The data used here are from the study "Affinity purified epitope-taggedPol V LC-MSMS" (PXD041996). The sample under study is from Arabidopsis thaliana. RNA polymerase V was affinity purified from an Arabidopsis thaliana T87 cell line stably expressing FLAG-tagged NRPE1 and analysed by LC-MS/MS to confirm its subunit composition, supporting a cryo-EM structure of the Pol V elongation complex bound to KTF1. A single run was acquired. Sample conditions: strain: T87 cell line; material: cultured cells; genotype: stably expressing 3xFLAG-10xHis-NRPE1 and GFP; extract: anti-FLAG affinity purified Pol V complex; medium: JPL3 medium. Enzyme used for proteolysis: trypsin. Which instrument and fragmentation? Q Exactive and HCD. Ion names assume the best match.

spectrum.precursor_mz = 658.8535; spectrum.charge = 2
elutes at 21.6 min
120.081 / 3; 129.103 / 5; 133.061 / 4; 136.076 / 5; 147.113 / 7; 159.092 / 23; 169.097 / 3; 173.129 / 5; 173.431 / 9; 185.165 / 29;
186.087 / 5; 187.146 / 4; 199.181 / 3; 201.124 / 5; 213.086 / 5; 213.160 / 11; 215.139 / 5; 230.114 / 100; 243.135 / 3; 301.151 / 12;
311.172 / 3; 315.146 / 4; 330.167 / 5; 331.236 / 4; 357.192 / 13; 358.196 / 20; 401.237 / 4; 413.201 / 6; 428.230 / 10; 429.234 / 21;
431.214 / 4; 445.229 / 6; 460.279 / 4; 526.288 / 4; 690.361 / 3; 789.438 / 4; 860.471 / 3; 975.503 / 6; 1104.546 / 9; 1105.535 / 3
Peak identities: 147.11 [y1 +K] | 331.24 [y3 +AI] | 460.28 [y4 +E] | 789.44 [y7 +ESI] | 860.47 [y8 +A] | 975.50 [y9 +D] | 1104.55 [y10 +E] | 213.16 [b2 +IV] | 129.10 [y1-H2O] | 185.17 [a2] | 330.17 [int ESI]
Candidate: IVEDAESIEAIK
Reliability: 99%
PTMs: none
Molecular formula: C57H97N13O22
Theoretical neutral mass: 1315.6871 Da
Mass error: +4.0 ppm
Explained intensity: 23%
Measured neutral mass: 1315.692 Da
Specificity: one end was not made by the enzyme